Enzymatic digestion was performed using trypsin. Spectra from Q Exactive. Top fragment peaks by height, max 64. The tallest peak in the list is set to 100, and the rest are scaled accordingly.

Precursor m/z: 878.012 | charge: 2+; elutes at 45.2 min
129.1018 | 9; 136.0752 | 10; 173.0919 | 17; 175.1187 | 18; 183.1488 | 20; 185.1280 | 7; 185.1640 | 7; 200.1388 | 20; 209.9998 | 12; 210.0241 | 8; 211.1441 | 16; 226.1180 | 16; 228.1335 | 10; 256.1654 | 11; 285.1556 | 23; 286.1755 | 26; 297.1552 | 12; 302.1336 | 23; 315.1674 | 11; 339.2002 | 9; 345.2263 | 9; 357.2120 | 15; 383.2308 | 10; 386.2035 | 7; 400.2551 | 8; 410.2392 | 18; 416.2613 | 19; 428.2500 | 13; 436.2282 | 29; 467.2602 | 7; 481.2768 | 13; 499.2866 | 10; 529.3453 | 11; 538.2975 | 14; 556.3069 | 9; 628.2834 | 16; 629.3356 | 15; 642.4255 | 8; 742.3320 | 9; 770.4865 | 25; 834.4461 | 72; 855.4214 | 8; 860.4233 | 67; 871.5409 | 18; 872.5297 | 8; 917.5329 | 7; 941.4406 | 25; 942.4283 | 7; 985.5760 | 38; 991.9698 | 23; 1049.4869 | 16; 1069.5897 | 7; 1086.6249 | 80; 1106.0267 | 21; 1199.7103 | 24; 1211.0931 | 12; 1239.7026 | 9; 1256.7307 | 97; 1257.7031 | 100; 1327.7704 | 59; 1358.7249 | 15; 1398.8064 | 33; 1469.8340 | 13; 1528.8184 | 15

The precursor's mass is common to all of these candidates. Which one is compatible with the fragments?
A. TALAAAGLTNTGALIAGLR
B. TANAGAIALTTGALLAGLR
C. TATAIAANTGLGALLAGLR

A, i.e. TALAAAGLTNTGALIAGLR. Matched b and y ions stand at 20 for A, 8 for B and 7 for C.

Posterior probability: 99%
Explained peaks:
  175.1187 y1
  345.2263 y3
  416.2613 y4
  529.3453 y5
  642.4255 y6
  770.4865 y8
  871.5409 y9
  985.5760 y10
  1086.6249 y11
  1199.7103 y12
  1256.7307 y13
  1327.7704 y14
  1398.8064 y15
  1469.8340 y16
  173.0919 b2
  286.1755 b3
  357.2120 b4
  428.2500 b5
  499.2866 b6
  556.3069 b7
  1069.5897 y11-NH3
  1239.7026 y13-NH3
  339.2002 b4-H2O
  410.2392 b5-H2O
  481.2768 b6-H2O
  538.2975 b7-H2O
  400.2551 a5
  185.1280 AL internal
  256.1654 ALA internal
  386.2035 GLTN internal